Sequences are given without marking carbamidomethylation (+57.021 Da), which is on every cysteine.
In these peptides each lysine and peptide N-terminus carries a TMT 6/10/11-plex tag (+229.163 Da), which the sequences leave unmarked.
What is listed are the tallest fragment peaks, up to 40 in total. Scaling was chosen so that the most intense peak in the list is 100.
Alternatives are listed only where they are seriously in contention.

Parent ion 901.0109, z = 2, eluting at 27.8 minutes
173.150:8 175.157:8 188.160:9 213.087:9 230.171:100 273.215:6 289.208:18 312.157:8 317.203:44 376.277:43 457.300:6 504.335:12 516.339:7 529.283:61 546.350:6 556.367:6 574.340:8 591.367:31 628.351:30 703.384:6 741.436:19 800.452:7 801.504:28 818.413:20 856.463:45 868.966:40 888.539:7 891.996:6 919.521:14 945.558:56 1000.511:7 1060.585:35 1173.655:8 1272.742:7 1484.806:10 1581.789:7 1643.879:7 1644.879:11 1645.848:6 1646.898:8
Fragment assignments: intact tag 230.171, b3 529.283, y7 945.558, b6 856.463, b1 317.203, y1 376.277, y8 1060.585, y3 591.367, b4 628.351, y5 801.504, b5 741.436, a1 289.208, y2 504.335, y12 1484.806, int. PD 213.087, int. PDV 312.157, y3-NH3 574.340, y10 1272.742, y6 888.539, b8 1000.511
Candidate: SPDVIN[Deamidated]GSPISQK
Posterior probability: 0.99
Modifications: deamidation on N6 | Explained intensity: 75% | Bonds covered: 10 of 12 | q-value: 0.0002 | Protein match: Complement factor H (CFH, P08603) | Location: 212-224 | Species: Homo sapiens | Measured neutral mass: 1800.007 Da | Order not fixed by the main ion series: P2-D3, P9-I10

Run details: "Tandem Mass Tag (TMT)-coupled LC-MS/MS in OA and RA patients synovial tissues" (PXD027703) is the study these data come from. The biological material was derived from Homo sapiens. Recorded for this sample: run type: fraction series; material: synovial tissue; mixed groups: rheumatoid arthritis pools and osteoarthritis pools; extract: high pH reversed-phase peptide fraction. Protease for the digest: trypsin. Peptides were fragmented with HCD and the spectra were recorded on Q Exactive.